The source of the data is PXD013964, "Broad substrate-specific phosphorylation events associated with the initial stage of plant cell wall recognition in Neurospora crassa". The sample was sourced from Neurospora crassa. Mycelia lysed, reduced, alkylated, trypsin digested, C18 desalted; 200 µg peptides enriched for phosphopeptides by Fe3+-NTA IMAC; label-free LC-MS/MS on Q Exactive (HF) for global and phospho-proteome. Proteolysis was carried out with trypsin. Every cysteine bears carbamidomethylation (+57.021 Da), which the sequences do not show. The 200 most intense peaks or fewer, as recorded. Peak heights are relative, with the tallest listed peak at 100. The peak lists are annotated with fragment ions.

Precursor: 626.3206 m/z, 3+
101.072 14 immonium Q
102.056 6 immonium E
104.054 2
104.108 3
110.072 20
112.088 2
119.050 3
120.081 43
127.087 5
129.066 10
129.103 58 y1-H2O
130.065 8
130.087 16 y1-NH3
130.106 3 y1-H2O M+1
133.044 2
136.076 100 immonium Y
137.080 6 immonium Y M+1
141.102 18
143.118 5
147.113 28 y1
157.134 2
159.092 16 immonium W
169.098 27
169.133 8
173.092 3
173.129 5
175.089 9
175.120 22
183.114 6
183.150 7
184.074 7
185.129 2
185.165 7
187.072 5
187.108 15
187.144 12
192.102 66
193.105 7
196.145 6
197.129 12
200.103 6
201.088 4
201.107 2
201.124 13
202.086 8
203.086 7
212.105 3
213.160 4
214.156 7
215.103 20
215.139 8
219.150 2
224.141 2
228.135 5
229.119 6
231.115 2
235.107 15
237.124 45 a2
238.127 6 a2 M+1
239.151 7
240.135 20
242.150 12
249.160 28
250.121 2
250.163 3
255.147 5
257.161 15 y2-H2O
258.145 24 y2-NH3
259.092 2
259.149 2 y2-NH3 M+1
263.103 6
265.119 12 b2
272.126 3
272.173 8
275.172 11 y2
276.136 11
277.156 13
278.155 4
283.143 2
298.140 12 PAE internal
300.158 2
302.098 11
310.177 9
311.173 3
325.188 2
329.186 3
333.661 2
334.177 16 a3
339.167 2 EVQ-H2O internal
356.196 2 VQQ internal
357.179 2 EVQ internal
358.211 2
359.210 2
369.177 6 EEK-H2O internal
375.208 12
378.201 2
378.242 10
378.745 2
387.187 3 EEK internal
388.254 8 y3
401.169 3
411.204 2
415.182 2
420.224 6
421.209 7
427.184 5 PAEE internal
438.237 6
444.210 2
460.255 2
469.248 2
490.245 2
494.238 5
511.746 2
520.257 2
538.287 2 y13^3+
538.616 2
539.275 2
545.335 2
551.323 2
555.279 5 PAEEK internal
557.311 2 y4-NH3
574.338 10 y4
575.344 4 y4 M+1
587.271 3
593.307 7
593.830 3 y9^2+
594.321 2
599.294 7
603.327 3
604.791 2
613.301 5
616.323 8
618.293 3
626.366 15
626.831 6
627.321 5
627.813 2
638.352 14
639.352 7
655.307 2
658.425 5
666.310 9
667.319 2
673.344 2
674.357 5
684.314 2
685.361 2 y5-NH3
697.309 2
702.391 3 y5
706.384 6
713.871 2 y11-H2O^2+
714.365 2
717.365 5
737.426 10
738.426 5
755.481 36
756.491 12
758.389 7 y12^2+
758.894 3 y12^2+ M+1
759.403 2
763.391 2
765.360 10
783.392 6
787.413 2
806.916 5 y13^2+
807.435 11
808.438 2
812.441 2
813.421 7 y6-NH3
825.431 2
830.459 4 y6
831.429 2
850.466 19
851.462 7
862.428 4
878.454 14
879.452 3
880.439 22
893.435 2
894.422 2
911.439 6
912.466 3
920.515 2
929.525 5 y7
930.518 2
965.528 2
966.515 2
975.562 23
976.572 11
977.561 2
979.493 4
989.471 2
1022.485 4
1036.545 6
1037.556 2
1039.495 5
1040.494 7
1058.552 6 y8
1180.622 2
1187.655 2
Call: YTPAEEKEVQQWIQK
P(correct): 0.99
Runners-up: none
Molecular formula: C85H129N21O27 | Theoretical neutral mass: 1875.9367 Da | Share of listed intensity explained: 31% | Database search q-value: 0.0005 | Taxon: Neurospora crassa | Precursor neutral mass: 1875.940 Da